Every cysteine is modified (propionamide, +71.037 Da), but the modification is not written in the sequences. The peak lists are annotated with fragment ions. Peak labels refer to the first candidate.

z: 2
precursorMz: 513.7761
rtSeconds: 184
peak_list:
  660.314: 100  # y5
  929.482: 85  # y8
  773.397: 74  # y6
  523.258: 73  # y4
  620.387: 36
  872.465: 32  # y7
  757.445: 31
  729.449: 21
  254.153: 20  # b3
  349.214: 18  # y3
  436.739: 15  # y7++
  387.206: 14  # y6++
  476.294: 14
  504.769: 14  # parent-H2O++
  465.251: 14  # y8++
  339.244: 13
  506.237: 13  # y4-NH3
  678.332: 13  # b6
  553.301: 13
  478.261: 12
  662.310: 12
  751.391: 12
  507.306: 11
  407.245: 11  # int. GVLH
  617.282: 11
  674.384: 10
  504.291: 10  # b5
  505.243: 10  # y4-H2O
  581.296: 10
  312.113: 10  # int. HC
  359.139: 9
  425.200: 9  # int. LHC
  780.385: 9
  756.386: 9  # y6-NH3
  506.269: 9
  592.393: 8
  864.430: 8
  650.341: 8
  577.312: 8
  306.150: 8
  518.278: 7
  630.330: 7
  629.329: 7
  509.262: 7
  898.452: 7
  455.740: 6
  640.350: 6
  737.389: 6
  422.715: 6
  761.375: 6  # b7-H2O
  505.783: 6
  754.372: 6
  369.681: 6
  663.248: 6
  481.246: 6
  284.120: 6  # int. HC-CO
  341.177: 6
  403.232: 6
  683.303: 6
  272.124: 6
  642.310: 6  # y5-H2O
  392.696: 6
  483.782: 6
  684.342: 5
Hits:
1) PGVLHCTTK | confident
PTMs: only the fixed ones; Formula: C44H75N13O13S; Error: +4.7 ppm; Bond coverage: 6 of 8; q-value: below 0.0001; Protein: 2',3'-cyclic-nucleotide 3'-phosphodiesterase (CNP, P09543); Protein positions: 247-255; Specificity: one end was not made by the enzyme; Residues the ladder does not order: T7-K9

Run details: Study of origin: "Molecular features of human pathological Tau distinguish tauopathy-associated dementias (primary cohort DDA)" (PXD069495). Species sampled: Homo sapiens. Conditions of this sample: material: cerebral cortex; clinical group: chronic traumatic encephalopathy; extract: sarkosyl-insoluble fraction. The digesting enzyme was trypsin. The mass spectrometer was timsTOF Pro.